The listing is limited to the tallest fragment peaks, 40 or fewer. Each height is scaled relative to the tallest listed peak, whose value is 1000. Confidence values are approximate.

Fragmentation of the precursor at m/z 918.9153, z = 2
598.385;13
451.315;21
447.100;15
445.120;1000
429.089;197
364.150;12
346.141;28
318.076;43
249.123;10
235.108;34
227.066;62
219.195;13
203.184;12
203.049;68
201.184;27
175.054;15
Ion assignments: 451.315 is y1, 598.385 is y2, 203.049 is b1, 318.076 is b2, 175.054 is a1
Interpretation: (ac)-C(cam)DFTEDQTAEFK(itraq8) 0.90
Formula: C72[13C]7H117N18[15N]O29S
Monoisotopic mass: 1835.8190 Da
Matched intensity: 10%
Neutral mass: 1835.816 Da
Order not fixed by the main ion series: F3-E10

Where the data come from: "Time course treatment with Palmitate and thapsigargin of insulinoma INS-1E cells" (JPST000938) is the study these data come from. Source organism: Rattus rattus. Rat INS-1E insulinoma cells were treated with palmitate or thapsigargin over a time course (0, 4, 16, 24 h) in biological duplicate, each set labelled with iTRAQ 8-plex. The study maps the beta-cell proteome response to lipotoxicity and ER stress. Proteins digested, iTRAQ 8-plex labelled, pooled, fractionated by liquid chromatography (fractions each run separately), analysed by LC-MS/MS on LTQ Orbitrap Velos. Sample details: material: INS-1E insulinoma cells; strain: INS-1E. Proteins were digested with trypsin. Note that the data were acquired on LTQ Orbitrap Velos with HCD fragmentation.